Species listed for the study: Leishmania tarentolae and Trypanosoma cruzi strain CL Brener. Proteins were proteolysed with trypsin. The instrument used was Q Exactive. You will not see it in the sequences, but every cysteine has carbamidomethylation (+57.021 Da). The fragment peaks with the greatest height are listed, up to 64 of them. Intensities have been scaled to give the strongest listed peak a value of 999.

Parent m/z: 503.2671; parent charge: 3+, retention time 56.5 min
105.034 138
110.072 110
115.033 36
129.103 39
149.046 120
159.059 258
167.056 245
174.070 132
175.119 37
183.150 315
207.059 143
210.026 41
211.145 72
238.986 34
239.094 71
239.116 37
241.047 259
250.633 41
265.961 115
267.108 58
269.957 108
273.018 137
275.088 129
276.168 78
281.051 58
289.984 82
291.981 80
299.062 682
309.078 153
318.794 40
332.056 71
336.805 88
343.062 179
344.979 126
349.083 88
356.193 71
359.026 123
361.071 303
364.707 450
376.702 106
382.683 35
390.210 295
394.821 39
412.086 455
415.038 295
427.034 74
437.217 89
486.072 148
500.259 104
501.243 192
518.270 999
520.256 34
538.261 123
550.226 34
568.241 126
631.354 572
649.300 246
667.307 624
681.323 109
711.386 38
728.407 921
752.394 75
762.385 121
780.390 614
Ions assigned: 175.12 [y1], 276.17 [y2], 390.21 [y3], 518.27 [y4], 631.35 [y5], 728.41 [y6], 364.71 [y6 2+], 437.22 [b4], 538.26 [b5], 667.31 [b6], 780.39 [b7], 500.26 [y4-H2O], 501.24 [y4-NH3], 250.63 [y4-H2O 2+], 711.39 [y6-NH3], 356.19 [y6-NH3 2+], 520.26 [b5-H2O], 649.30 [b6-H2O], 762.39 [b7-H2O], 752.39 [a7], 183.15 [int IP-CO], 211.15 [int IP], 239.12 [int HT], 267.11 [int EH], 110.07 [immonium H]
Sequence: VAEHTEIPLQNTR
Certainty: very strong
Mods: none
Formula: C64H106N20O22
Precursor mass error: +0.3 ppm
Intensity explained: 53%
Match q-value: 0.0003
Stretches of unproven order: V1-H4